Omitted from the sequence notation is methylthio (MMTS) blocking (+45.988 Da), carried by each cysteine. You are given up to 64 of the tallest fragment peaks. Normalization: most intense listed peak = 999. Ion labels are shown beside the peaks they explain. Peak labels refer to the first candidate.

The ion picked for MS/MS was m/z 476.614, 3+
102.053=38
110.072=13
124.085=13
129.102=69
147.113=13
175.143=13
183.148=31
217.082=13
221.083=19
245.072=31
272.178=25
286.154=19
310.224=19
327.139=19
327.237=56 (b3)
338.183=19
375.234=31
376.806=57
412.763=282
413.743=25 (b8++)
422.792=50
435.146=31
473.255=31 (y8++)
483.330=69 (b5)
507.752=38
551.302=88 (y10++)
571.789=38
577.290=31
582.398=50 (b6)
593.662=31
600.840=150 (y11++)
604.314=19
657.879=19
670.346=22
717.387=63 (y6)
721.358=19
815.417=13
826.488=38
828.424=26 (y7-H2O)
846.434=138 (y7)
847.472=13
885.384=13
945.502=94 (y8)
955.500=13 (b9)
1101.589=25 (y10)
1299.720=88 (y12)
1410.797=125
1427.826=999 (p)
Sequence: KVVGVVEDEGKLR
Confidence: 99%
Close rivals: none found
Mods: none
Chemical formula: C62H110N18O20
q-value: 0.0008
Species: Trypanosoma brucei
Observed mass: 1426.820 Da

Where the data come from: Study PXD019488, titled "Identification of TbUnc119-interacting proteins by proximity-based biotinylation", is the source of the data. The specimen is from Trypanosoma brucei. The sample was digested using trypsin. Spectra were acquired on TripleTOF 5600.